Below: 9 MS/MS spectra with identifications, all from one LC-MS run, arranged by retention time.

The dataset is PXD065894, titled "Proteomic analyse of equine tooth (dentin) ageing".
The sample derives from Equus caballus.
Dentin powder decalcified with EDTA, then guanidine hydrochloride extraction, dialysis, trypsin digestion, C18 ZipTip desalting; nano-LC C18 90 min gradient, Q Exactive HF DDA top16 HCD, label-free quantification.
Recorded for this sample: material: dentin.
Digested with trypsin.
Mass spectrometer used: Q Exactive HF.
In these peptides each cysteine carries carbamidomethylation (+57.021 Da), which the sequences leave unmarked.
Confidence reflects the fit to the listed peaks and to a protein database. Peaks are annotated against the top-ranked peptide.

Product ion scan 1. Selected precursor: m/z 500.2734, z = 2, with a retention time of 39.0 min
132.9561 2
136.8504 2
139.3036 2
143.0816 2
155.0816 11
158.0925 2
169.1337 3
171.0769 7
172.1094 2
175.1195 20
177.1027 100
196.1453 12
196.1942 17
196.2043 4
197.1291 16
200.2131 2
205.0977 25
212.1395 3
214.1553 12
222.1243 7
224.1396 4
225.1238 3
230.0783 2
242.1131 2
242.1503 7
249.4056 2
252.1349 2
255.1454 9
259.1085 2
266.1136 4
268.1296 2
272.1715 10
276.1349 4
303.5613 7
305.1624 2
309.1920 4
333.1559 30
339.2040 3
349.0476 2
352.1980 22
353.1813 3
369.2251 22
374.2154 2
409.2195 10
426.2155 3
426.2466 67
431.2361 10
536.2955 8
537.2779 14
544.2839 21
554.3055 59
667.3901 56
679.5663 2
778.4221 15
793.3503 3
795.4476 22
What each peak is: 175.1195 y1, 272.1715 y2, 369.2251 y3, 426.2466 y4, 554.3055 y5, 667.3901 y6, 795.4476 y7, 205.0977 b2, 333.1559 b3, 158.0925 y1-NH3, 255.1454 y2-NH3, 352.1980 y3-NH3, 409.2195 y4-NH3, 537.2779 y5-NH3, 778.4221 y7-NH3, 177.1027 a2, 305.1624 a3, 155.0816 internal-GP, 214.1553 internal-QI-CO, 242.1503 internal-QI, 252.1349 internal-GPP, 276.1349 internal-FQ
Call: GFQIQGPPR
Confidence: firm, 99%
Close rivals: n/a
Matched intensity: 76%; Bonds covered: 7 of 8; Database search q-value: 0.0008

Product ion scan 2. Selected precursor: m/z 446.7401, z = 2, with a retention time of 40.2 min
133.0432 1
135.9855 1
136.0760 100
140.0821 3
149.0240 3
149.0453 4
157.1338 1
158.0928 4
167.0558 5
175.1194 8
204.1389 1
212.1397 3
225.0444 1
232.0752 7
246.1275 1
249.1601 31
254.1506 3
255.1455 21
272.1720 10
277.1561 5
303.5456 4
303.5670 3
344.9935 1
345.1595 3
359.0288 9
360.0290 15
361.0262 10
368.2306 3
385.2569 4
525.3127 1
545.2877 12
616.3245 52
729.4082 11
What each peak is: 175.1194 y1, 272.1720 y2, 385.2569 y3, 545.2877 y4, 616.3245 y5, 729.4082 y6, 277.1561 b2, 158.0928 y1-NH3, 255.1455 y2-NH3, 368.2306 y3-NH3, 249.1601 a2, 232.0752 internal-AC, 345.1595 internal-LAC, 133.0432 imm C(cam), 136.0760 imm Y
Call: YLACLPR
Confidence: firm, 99%
Close rivals: n/a
Matched intensity: 79%; Bonds covered: 6 of 6; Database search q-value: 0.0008

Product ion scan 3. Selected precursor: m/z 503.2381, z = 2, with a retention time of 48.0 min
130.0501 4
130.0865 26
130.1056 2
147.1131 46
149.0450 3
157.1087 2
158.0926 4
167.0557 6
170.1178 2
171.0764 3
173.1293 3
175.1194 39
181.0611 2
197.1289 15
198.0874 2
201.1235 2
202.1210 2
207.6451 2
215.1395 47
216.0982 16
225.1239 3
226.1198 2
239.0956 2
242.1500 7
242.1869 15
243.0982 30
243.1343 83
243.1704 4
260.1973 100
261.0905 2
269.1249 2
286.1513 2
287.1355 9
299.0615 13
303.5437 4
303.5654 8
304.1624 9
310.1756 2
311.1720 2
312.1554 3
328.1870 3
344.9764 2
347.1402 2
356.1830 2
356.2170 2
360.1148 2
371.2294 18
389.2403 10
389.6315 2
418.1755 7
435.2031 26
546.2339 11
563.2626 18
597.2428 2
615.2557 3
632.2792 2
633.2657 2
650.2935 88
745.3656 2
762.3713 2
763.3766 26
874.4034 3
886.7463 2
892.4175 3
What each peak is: 175.1194 y1, 304.1624 y2, 435.2031 y3, 563.2626 y4, 650.2935 y5, 763.3766 y6, 892.4175 y7, 243.0982 b2, 356.1830 b3, 157.1087 y1-H2O, 158.0926 y1-NH3, 286.1513 y2-H2O, 287.1355 y2-NH3, 418.1755 y3-NH3, 546.2339 y4-NH3, 632.2792 y5-H2O, 633.2657 y5-NH3, 745.3656 y6-H2O, 874.4034 y7-H2O, 328.1870 a3, 347.1402 internal-SQM
Call: [+42.0106]-AELSQMER
Confidence: firm, 99%
Close rivals: n/a
Matched intensity: 38%; Bonds covered: 7 of 7; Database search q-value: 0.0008

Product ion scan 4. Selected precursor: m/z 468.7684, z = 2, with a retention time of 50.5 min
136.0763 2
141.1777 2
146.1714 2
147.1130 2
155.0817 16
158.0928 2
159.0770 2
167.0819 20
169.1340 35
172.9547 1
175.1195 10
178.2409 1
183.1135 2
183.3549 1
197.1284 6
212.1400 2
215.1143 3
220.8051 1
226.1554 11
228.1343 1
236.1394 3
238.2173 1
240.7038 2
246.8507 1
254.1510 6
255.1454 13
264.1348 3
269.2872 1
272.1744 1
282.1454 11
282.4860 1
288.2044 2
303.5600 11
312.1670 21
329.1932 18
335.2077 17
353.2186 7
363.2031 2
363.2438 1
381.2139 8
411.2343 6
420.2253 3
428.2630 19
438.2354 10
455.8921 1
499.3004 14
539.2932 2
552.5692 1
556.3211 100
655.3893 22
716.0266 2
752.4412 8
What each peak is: 175.1195 y1, 329.1932 y3, 499.3004 y5, 556.3211 y6, 197.1284 b2, 381.2139 b4, 438.2354 b5, 158.0928 y1-NH3, 215.1143 y2-NH3, 312.1670 y3-NH3, 539.2932 y6-NH3, 363.2031 b4-H2O, 420.2253 b5-H2O, 169.1340 a2, 353.2186 a4, 155.0817 internal-PG, 228.1343 internal-GLG, 264.1348 internal-PSP-H2O, 282.1454 internal-PSP
Call: VPSPGLGPGR
Confidence: good, 95%
Close rivals: n/a
Matched intensity: 62%; Bonds covered: 5 of 9; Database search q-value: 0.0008

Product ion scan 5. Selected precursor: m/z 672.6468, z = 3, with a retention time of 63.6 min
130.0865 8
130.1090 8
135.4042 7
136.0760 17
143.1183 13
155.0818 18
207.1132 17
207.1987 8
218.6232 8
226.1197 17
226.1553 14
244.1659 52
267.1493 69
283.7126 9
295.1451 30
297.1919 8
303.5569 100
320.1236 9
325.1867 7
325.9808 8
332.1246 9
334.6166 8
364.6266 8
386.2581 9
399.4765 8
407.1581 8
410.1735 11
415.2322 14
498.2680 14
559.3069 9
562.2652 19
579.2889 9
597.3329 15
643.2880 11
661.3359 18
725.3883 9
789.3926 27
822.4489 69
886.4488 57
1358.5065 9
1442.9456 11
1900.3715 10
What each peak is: 244.1659 y2, 415.2322 y4, 562.2652 y5, 661.3359 y6, 789.3926 y8, 886.4488 y9, 295.1451 b2, 410.1735 b3, 130.0865 y1-NH3, 226.1553 y2-H2O, 498.2680 y5-CH4SO, 597.3329 y6-CH4SO, 822.4489 y9-CH4SO, 267.1493 a2, 226.1197 internal-PGA, 320.1236 internal-FGD, 325.1867 internal-PGAV, 407.1581 internal-DSFG
Call: FFDSFGDLSNPGAVM[+15.9949]GNPK
Confidence: good, 90%
Close rivals: n/a
Matched intensity: 58%; Bonds covered: 8 of 18; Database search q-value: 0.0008

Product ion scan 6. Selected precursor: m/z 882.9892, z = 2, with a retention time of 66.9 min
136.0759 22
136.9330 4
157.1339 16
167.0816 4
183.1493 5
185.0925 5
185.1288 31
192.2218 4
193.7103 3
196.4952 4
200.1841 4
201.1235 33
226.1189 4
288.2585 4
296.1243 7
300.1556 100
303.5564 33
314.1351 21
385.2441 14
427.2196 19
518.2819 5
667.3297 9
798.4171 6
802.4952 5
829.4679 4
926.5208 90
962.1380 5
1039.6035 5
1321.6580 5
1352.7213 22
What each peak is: 518.2819 y4, 829.4679 y7, 926.5208 y8, 1039.6035 y9, 1352.7213 y12, 185.1288 b2, 300.1556 b3, 157.1339 a2, 167.0816 internal-PS-H2O, 185.0925 internal-PS, 296.1243 internal-PSE-H2O, 314.1351 internal-PSE, 427.2196 internal-IPSE, 667.3297 internal-PPTLEE
Call: LADIPSELPPTLEELK
Confidence: good, 90%
Close rivals: n/a
Matched intensity: 69%; Bonds covered: 7 of 15; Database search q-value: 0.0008

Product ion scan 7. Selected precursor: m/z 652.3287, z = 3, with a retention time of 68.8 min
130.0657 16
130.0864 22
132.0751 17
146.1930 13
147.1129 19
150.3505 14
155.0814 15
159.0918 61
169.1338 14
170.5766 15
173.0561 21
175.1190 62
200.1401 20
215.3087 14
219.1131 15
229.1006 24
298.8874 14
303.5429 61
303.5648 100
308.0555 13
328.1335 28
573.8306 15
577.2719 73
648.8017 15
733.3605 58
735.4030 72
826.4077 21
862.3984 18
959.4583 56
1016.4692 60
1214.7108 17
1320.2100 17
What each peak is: 175.1190 y1, 577.2719 y4, 733.3605 y6, 862.3984 y7, 959.4583 y8, 1016.4692 y9, 826.4077 b7, 155.0814 internal-GP, 159.0918 imm W
Call: WPVLESNIGPEGVWSER
Confidence: good, 90%
Close rivals: n/a
Matched intensity: 42%; Bonds covered: 7 of 16; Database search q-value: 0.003

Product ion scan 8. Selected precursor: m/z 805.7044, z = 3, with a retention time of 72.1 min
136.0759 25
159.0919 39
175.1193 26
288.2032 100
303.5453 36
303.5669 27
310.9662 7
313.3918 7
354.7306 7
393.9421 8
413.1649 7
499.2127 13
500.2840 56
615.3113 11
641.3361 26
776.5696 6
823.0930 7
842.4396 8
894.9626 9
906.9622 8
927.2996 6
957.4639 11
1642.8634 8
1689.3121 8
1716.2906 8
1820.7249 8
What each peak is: 175.1193 y1, 288.2032 y2, 500.2840 y4, 615.3113 y5, 842.4396 y7, 957.4639 y8, 499.2127 internal-PSNEA, 136.0759 imm Y, 159.0919 imm W
Call: GSFTYFAPSNEAWDNLDPDIR
Confidence: good, 90%
Close rivals: n/a
Matched intensity: 60%; Bonds covered: 6 of 20; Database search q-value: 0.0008

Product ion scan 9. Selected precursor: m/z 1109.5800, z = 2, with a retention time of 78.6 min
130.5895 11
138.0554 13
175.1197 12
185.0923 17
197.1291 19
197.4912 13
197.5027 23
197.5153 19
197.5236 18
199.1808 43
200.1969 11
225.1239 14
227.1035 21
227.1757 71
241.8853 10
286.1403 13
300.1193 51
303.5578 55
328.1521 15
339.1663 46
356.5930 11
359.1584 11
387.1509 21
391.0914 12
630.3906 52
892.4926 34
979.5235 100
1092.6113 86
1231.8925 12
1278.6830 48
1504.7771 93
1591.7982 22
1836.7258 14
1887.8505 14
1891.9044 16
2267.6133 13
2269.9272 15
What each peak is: 175.1197 y1, 630.3906 y6, 892.4926 y8, 979.5235 y9, 1092.6113 y10, 1278.6830 y11, 1504.7771 y13, 1591.7982 y14, 227.1757 b2, 199.1808 a2, 185.0923 internal-PS, 227.1035 internal-PE, 286.1403 internal-TPS, 300.1193 internal-PSD, 387.1509 internal-PSDS
Call: LLTPSDSPEWLSFDVTGVVR
Confidence: good, 90%
Close rivals: n/a
Matched intensity: 64%; Bonds covered: 9 of 19; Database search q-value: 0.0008